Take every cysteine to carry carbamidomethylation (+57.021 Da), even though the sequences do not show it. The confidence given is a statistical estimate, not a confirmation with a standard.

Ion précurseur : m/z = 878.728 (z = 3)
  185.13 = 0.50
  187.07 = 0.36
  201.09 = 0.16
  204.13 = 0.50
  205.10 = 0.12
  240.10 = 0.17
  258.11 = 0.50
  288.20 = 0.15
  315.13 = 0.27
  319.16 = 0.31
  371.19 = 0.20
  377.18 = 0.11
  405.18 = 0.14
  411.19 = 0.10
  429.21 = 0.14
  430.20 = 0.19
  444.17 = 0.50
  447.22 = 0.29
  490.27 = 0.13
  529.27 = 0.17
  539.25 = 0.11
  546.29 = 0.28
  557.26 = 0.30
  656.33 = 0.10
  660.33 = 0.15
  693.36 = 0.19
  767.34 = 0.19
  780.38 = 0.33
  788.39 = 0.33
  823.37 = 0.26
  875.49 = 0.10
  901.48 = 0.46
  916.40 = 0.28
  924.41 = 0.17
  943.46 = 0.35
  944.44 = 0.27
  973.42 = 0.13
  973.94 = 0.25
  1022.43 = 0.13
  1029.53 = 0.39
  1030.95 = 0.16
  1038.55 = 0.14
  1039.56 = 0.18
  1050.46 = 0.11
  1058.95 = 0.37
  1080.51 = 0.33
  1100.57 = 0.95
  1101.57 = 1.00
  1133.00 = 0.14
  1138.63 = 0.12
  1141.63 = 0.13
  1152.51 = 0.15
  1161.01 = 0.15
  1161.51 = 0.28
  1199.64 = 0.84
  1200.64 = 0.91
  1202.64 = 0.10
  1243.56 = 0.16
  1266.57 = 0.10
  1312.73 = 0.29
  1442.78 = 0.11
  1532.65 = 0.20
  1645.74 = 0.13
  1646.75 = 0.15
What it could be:
- IAEGFGNNGELCEYHYSFVQDGK, probability 99%
PTMs: only the fixed ones
Formula: C116H164N30O39S
Share of listed intensity explained: 39%
Backbone bonds with an ion: 16 of 22
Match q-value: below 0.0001
Measured neutral mass: 2633.162 Da
Residues the ladder does not order: I1-A2, G6-N7, G9-E10, C12-Y14, G22-K23
Fragment assignments: 185.13 (b2), 204.13 (y2), 240.10 (int AEG-H2O), 258.11 (int AEG), 319.16 (y3), 371.19 (b4), 405.18 (int AEGF), 429.21 (y4-H2O), 430.20 (y4-NH3), 447.22 (y4), 529.27 (y5-NH3), 546.29 (y5), 693.36 (y6), 780.38 (y7), 823.37 (y13²⁺), 916.40 (y15²⁺), 943.46 (y8), 973.42 (y16²⁺), 1050.46 (y18-NH3²⁺), 1058.95 (y18²⁺), 1080.51 (y9), 1161.01 (y20²⁺), 1161.51 (y20²⁺ iso1), 1532.65 (y12), 1645.74 (y13), 1646.75 (y13 iso1)
Further peaks fit a co-eluting peptide: GEQEIVAQLQNEEIR (2+), giving 187.07 (b2), 288.20 (y2), 315.13 (b3), 444.17 (b4), 557.26 (b5), 656.33 (b6), 660.33 (y5), 788.39 (y6), 901.48 (y7), 1029.53 (y8), 1100.57 (y9), 1199.64 (y10), 1312.73 (y11)

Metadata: The proteins had been digested by trypsin. Method used for fragmentation: HCD.